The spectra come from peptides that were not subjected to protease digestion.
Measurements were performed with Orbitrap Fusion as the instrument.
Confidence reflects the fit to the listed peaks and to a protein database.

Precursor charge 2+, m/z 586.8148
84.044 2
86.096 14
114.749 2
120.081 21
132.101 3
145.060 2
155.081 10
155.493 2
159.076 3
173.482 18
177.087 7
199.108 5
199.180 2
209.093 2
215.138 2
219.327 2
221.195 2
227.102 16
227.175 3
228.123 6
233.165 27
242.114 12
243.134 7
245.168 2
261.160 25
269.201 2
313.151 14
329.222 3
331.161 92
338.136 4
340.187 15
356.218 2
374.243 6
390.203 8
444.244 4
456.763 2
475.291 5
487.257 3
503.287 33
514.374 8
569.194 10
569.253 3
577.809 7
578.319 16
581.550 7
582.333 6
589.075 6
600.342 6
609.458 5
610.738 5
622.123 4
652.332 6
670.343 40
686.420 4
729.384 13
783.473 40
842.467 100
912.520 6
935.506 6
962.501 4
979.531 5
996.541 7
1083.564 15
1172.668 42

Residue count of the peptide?
Length: 11 residues.

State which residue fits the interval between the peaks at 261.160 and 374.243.
The interval measures 113.083 and matches leucine or isoleucine (L/I), residue mass 113.084.

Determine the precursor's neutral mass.
1171.615 Da; that is (m/z − 1.00728) times 2.

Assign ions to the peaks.
y2 at 177.09, y4 at 331.16, y5 at 444.24, y7 at 670.34, b2 at 261.16, b3 at 374.24, b4 at 503.29, b5 at 600.34, b6 at 729.38, b7 at 842.47, b9 at 996.54, b10 at 1083.56, y2-H2O at 159.08, y4-H2O at 313.15, y7-H2O at 652.33, b5-H2O at 582.33, a2 at 233.17, a4 at 475.29, precursor-H2O^2 at 577.81, int(GS) at 145.06, int(PG) at 155.08, int(EP-CO) at 199.11, int(LL-CO) at 199.18, int(EP-H2O) at 209.09, int(LE-CO) at 215.14, int(EP) at 227.10, int(LL) at 227.18, int(PGS) at 242.11, int(LE) at 243.13, int(LEP) at 340.19, int(LLE) at 356.22, immonium E-H2O at 84.04, immonium L/I at 86.10, immonium F at 120.08

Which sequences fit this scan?
FLLEPELPGSA, near certain

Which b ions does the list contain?
b2, b3, b4, b5, b6, b7, b9 and b10.

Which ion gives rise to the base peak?
Ion b7 is the peak at m/z 842.467: the first 7 residues (FLLEPEL), charge 1+.

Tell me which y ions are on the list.
y2, y4, y5 and y7.